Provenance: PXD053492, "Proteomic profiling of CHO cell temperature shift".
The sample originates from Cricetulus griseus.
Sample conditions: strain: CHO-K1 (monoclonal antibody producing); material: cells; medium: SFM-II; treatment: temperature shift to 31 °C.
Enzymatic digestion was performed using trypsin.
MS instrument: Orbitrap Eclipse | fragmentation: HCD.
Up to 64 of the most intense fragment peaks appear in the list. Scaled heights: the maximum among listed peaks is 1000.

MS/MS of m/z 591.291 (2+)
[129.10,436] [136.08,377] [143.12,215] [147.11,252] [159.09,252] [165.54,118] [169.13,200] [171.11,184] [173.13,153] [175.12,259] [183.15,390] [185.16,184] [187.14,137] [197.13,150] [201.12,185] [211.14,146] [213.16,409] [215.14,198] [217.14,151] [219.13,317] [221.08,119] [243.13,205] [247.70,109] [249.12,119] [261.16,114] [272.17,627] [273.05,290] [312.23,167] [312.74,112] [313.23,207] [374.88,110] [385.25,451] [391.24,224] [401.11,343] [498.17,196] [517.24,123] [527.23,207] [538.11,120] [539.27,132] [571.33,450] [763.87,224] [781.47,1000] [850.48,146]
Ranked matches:
1. C[Pyro-carbamidomethyl]EQPLWIPR, 75%
2. something unlisted, 25%
Marked peaks:
imm. W 159.09
y1 175.12
y2 272.17
b2 273.05
y3 385.25
y6^2 391.24
b3 401.11
b4 498.17
y4 571.33
y6 781.47